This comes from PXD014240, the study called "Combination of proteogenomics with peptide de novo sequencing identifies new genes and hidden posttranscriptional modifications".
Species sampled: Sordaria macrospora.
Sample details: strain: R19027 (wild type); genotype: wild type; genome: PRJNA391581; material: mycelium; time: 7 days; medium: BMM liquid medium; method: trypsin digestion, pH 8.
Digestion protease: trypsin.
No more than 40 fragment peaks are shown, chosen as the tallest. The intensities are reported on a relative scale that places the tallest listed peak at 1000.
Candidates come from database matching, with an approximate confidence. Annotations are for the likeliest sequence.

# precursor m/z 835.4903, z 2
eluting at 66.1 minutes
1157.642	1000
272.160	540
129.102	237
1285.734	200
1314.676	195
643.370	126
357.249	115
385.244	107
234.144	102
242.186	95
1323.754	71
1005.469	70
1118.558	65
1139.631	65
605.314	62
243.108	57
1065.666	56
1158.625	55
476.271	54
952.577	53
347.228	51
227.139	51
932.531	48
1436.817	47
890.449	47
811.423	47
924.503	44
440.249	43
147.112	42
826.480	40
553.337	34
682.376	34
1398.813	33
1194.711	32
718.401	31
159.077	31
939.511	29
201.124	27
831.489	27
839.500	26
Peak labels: 1157.64 y10, 272.16 b3, 129.10 y1-18, 1285.73 y11, 643.37 y11(2+), 357.25 a4, 385.24 b4, 234.14 y2, 242.19 internal IK, 1323.75 b12, 1139.63 y10-18, 605.31 y5, 1065.67 b10, 476.27 y4, 952.58 b9, 347.23 y3, 932.53 y8, 1436.82 b13, 440.25 internal PQTL, 147.11 y1, 826.48 parent-18(2+), 553.34 internal PQTLI, 682.38 internal PQTLIE, 1398.81 y12, 1194.71 b11, 718.40 y6, 159.08 b2, 201.12 internal LS, 831.49 y7, 839.50 b8
Possible sequences:
1. TGLIKPQTLIEELSK: almost certain, 99%
Molecular formula: C75H132N18O24
Error: -0.1 ppm
Backbone bonds with an ion: 12 of 14
Protein match: Acetolactate synthase (SMACR_01814, A0A8S9A3I5)
Position in protein: 469-483
Taxon: Sordaria macrospora
Precursor neutral mass: 1668.966 Da
Residues the ladder does not order: T1-G2, P6-Q7
Probably mixed in: QNLPVIDQSSLWNR/2 at m/z 835.44, with 243.11 b2, 890.45 y7, 1005.47 y8, 1118.56 y9, 1314.68 y11